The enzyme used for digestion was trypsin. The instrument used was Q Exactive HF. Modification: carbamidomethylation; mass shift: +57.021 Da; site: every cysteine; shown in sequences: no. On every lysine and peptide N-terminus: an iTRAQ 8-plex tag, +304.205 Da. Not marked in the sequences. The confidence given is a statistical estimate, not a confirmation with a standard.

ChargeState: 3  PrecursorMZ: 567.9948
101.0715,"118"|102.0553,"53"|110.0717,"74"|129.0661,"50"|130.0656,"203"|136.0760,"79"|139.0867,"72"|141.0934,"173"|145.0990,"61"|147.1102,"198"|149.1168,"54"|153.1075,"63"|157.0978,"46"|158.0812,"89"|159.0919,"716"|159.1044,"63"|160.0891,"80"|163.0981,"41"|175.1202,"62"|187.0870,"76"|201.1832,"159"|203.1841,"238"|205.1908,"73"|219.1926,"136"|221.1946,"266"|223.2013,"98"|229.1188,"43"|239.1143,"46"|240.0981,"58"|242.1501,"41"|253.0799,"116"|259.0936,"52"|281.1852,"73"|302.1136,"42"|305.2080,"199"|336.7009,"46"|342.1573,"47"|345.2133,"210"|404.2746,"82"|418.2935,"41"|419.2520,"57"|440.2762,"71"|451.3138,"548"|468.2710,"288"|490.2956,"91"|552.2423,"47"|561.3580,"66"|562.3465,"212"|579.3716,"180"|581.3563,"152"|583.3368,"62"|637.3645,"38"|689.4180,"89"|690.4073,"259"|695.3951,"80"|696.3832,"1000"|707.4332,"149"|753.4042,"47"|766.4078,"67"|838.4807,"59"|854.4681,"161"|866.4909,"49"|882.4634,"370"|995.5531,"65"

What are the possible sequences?
YLDWIQQK 99%

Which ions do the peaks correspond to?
{"immonium Q": 101.0715, "immonium Y": 136.0760, "immonium W": 159.0919, "int LD": 229.1188, "int IQ": 242.1501, "int DW": 302.1136, "a1": 440.2762, "y1": 451.3138, "b1": 468.2710, "y2-NH3": 562.3465, "y2": 579.3716, "b2": 581.3563, "y3-H2O": 689.4180, "y3-NH3": 690.4073, "b3": 696.3832, "y3": 707.4332, "a4": 854.4681, "b4": 882.4634, "b5": 995.5531}